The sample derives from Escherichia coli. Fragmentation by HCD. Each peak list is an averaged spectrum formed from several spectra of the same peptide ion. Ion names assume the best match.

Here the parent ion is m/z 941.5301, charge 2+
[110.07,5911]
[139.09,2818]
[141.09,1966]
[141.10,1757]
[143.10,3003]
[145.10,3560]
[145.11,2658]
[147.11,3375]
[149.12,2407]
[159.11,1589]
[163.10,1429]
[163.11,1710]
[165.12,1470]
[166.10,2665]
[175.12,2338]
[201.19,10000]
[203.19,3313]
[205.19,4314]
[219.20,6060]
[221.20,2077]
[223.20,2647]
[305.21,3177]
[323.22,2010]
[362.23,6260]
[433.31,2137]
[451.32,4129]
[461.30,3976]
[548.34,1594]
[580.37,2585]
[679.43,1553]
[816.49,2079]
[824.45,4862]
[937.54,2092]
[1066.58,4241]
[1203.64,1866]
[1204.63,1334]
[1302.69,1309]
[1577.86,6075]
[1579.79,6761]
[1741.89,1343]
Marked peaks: 451.32 y1 +K[+304.2054] | 580.37 y2 +E | 679.43 y3 +V | 816.49 y4 +H | 362.23 b1 +[+304.2054]-G | 461.30 b2 +V | 548.34 b3 +S | 824.45 b5 +FE | 937.54 b6 +I | 1066.58 b7 +E | 1203.64 b8 +H | 1302.69 b9 +V | 433.31 a2 | 110.07 immonium H | 305.21 intact tag | 1204.63 b8 M+1
Suggested sequence: [+304.2054]-GVSFEIEHVEK[+304.2054] - 99%
PTMs: an iTRAQ 8-plex tag on the N-terminus and an iTRAQ 8-plex tag on K11
Intensity explained: 39%
Cleavages seen: 9 of 10
Species: Escherichia coli
Stretches of unproven order: F4-E5